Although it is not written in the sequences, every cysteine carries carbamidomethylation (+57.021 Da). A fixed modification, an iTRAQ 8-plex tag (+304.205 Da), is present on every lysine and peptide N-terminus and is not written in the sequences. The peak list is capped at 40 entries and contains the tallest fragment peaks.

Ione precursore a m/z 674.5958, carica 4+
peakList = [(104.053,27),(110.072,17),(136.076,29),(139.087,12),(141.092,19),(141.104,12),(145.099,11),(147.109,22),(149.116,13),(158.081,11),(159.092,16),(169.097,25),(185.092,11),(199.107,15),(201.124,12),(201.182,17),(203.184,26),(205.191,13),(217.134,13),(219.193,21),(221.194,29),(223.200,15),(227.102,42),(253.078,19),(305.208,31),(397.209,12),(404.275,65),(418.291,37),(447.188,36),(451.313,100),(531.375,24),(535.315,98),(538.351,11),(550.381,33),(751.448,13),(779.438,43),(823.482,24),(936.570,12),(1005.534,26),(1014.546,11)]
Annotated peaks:
imm M: 104.053
intact tag: 305.208
b1: 404.275
y1: 451.313
b2: 535.315
y2: 550.381
b4: 779.438
b6: 1005.534
y6: 1014.546
ID: VMPFPEMPSFDVTESM(+15.99)VK - moderate, 80%; VMPFPEM(+15.99)PSFDVTESMVK - very low, 5%
From protein: Angiotensin-converting enzyme (C7M84_002895, A0A3R7PPB7); Position in protein: 247-264; Taxon: Penaeus vannamei; Neutral mass: 2694.354 Da

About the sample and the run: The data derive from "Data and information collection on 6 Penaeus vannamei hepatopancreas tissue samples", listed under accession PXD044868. The sample material stems from Penaeus vannamei. The proteins had been digested by trypsin. Instrument | Q Exactive HF.